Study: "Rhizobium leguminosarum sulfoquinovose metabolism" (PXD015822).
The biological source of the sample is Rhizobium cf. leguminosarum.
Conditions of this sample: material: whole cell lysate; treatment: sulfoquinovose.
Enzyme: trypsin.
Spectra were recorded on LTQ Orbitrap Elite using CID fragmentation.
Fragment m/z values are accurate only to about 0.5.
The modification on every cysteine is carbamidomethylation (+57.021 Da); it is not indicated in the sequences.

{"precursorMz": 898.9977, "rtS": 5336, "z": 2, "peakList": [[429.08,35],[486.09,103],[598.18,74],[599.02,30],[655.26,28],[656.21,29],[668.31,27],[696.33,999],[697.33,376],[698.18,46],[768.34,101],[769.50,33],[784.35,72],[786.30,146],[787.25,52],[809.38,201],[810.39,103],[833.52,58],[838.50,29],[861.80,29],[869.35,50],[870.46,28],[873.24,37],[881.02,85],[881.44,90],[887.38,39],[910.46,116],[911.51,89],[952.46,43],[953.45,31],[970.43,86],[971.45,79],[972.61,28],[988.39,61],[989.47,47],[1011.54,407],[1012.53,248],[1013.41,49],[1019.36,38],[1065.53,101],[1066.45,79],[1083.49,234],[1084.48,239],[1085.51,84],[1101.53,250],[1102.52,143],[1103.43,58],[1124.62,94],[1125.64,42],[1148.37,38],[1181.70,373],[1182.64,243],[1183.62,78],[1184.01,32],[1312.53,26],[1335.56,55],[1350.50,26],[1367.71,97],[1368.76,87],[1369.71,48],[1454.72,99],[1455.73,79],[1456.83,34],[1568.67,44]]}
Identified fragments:
* 429.08 = y(4)
* 486.09 = y(5) +G
* 696.33 = y(7) +PL
* 809.38 = y(8) +L
* 910.46 = y(9) +T
* 1011.54 = y(10) +T
* 1124.62 = y(11) +I
* 1181.70 = y(12) +G
* 1367.71 = y(13) +W
* 1454.72 = y(14) +S
* 784.35 = y(15)^2+ +I
* 786.30 = b(7)
* 887.38 = b(8) +T
* 988.39 = b(9) +T
* 1101.53 = b(10) +L
* 598.18 = b(5)-H2O
* 655.26 = b(6)-H2O
* 656.21 = b(6)-NH3
* 768.34 = b(7)-H2O
* 869.35 = b(8)-H2O
* 970.43 = b(9)-H2O
* 1083.49 = b(10)-H2O
* 1084.48 = b(10)-NH3
* 599.02 = b(5)-H2O 13C
* 697.33 = y(7) 13C
* 769.50 = b(7)-H2O 13C
* 787.25 = b(7) 13C
* 810.39 = y(8) 13C
* 989.47 = b(9) 13C
* 1012.53 = y(10) 13C
* 1085.51 = b(10)-NH3 13C
* 1102.52 = b(10) 13C
* 1125.64 = y(11) 13C
* 1182.64 = y(12) 13C
* 1455.73 = y(14) 13C
Top hit: TQISWGITTLPLGPNAK 99%
Monoisotopic mass: 1795.9832 Da; Precursor error: -1.3 ppm; Bond coverage: 11 of 16; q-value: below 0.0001; Neutral mass: 1795.981 Da; Order not shown by the fragments: T1-Q2, P11-L12, P14-K17